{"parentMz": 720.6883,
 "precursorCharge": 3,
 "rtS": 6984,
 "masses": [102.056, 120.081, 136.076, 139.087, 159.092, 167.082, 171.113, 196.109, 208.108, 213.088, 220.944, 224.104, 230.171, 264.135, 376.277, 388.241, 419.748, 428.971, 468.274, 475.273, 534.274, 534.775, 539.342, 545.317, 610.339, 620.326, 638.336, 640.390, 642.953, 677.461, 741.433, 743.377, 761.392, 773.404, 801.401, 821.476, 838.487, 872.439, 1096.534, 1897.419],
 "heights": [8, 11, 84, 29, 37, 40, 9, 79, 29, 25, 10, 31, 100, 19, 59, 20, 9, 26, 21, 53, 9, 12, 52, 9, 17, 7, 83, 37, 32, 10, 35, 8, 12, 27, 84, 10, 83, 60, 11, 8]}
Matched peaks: 376.277: y(1)+, 539.342: y(2)+, 640.390: y(3)+, 741.433: y(4)+, 838.487: y(5)+, 419.748: y(5)++, 468.274: y(6)++, 388.241: b(2)+, 475.273: b(3)+, 638.336: b(4)+, 801.401: b(5)+, 872.439: b(6)+, 620.326: b(4)-H2O+, 610.339: a(4)+, 773.404: a(5)+, 136.076: imm Y, 159.092: imm W, 230.171: intact tag
Rank 1: (+229.16)-SASYYAWS(+79.97)PPTTYK(+229.16)
Est. probability: 99%
Alternative assignments: none
Chemical formula: C93[13C]8H145N18[15N]2O30P
Theoretical neutral mass: 2159.0382 Da
Mass error: +2.2 ppm
Share of listed intensity explained: 67%
Species: Mus musculus
Precursor neutral mass: 2159.043 Da

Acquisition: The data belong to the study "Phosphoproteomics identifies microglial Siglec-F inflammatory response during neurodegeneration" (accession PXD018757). The sample under study is from Mus musculus. Conditions of this sample: method: TMT labelled, phosphopeptide enrichment, LC-MS/MS. Digestion was done with trypsin. Precursor fragmentation: HCD.